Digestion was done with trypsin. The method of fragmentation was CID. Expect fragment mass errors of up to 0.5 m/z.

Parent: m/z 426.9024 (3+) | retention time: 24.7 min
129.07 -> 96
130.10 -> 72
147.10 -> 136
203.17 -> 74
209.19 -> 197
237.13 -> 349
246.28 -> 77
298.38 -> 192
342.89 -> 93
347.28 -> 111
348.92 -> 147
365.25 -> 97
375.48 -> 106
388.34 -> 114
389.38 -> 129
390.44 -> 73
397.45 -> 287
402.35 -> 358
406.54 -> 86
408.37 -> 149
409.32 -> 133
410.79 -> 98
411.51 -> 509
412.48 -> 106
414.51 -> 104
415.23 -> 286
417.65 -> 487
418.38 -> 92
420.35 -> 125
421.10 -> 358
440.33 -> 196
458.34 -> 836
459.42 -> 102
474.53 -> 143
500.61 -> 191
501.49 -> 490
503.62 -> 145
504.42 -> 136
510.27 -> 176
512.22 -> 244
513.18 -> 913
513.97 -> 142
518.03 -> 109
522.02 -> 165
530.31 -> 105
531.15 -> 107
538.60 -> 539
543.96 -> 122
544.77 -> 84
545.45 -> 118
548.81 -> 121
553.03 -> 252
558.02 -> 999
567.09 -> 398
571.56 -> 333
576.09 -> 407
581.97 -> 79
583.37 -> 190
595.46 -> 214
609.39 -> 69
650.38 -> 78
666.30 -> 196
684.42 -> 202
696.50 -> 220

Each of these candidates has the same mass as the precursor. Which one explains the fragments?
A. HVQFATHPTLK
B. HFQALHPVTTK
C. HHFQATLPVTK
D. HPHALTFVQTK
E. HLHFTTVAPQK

Answer: A

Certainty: 0.99
Fragment assignments:
m/z 147.10: y(1)
m/z 209.19: a(2)
m/z 237.13: b(2)
m/z 298.38: y(5)²⁺
m/z 342.89: b(6)²⁺
m/z 347.28: b(3)-H2O
m/z 348.92: y(6)²⁺
m/z 365.25: b(3)
m/z 402.35: b(7)-H2O²⁺
m/z 411.51: b(7)²⁺
m/z 421.10: parent-H2O³⁺
m/z 440.33: y(4)-H2O
m/z 458.34: y(4)
m/z 459.42: y(4) isotope
m/z 501.49: b(9)-H2O²⁺
m/z 510.27: b(9)²⁺
m/z 512.22: b(4)
m/z 522.02: y(9)²⁺
m/z 558.02: b(10)-H2O²⁺
m/z 567.09: b(10)²⁺
m/z 571.56: y(10)²⁺
m/z 583.37: b(5)
m/z 595.46: y(5)
m/z 684.42: b(6)
m/z 696.50: y(6)